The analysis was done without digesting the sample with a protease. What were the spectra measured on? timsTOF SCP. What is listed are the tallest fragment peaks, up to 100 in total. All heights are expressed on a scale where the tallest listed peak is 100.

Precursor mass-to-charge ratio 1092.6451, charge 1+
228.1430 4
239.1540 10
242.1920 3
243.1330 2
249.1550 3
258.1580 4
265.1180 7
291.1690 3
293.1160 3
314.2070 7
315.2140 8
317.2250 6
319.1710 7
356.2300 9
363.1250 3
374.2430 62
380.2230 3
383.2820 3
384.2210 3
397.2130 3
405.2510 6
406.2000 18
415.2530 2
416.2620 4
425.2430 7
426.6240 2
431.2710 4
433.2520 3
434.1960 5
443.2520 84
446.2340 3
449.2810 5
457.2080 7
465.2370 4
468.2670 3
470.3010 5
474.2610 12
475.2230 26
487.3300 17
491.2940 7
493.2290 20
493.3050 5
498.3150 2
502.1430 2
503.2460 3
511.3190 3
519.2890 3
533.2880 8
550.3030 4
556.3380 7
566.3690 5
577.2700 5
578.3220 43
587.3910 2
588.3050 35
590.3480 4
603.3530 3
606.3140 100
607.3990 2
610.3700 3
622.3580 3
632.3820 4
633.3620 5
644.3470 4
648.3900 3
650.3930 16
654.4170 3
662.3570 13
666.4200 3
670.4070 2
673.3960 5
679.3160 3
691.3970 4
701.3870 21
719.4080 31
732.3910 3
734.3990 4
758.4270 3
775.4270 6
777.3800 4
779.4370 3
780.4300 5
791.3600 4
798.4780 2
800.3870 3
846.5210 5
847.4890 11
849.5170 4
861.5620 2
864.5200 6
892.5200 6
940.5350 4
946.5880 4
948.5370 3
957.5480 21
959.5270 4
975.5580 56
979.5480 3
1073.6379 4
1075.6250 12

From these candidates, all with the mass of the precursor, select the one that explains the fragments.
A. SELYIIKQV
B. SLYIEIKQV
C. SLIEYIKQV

Choice C, SLIEYIKQV.

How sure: 99%
What each peak is: 374.2430 y3 | 487.3300 y4 | 650.3930 y5 | 779.4370 y6 | 892.5200 y7 | 314.2070 b3 | 443.2520 b4 | 606.3140 b5 | 719.4080 b6 | 847.4890 b7 | 975.5580 b8 | 356.2300 y3-H2O | 470.3010 y4-NH3 | 633.3620 y5-NH3 | 425.2430 b4-H2O | 588.3050 b5-H2O | 701.3870 b6-H2O | 957.5480 b8-H2O | 415.2530 a4 | 578.3220 a5 | 1075.6250 precursor-NH3 | 242.1920 IK internal | 243.1330 IE internal | 265.1180 EY-CO internal | 293.1160 EY internal | 405.2510 YIK internal | 406.2000 IEY internal | 519.2890 LIEY internal